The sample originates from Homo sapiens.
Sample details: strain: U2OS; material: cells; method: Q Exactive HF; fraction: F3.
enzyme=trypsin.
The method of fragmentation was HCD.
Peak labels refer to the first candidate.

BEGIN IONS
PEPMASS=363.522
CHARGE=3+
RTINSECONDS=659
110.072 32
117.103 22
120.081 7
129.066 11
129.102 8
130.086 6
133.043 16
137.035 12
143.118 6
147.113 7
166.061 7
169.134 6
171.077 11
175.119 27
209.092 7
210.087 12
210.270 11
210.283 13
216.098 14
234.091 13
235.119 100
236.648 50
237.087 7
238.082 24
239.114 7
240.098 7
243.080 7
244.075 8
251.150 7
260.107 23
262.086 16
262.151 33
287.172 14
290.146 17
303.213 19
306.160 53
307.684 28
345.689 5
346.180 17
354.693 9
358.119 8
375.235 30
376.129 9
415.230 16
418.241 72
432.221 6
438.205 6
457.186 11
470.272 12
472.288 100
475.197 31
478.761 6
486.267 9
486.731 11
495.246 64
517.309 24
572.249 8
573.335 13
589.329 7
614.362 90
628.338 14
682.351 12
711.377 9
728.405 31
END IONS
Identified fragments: 147.113 y1 +K, 303.213 y2 +R, 418.241 y3 +D, 517.309 y4 +V, 614.362 y5 +P, 307.684 y5++, 728.405 y6 +N, 415.230 y7++ +T, 495.246 y8++ +C[Carbamidomethyl], 260.107 b2 +VC[Carbamidomethyl], 475.197 b4 +TN, 572.249 b5 +P, 129.102 y1-H2O, 130.086 y1-NH3, 711.377 y6-NH3, 486.731 y8-NH3++, 457.186 b4-H2O, 358.119 int(C[Carbamidomethyl]TN-H2O), 376.129 int(C[Carbamidomethyl]TN), 133.043 imm. C(cam)
Peptide matches:
1. VC[Carbamidomethyl]TNPVDRK, 0.99
Molecular formula: C44H77N15O15S | Calculated monoisotopic mass: 1087.5444 Da | Matched intensity: 38% | Backbone bonds with an ion: 8 of 8 | Neutral mass: 1087.544 Da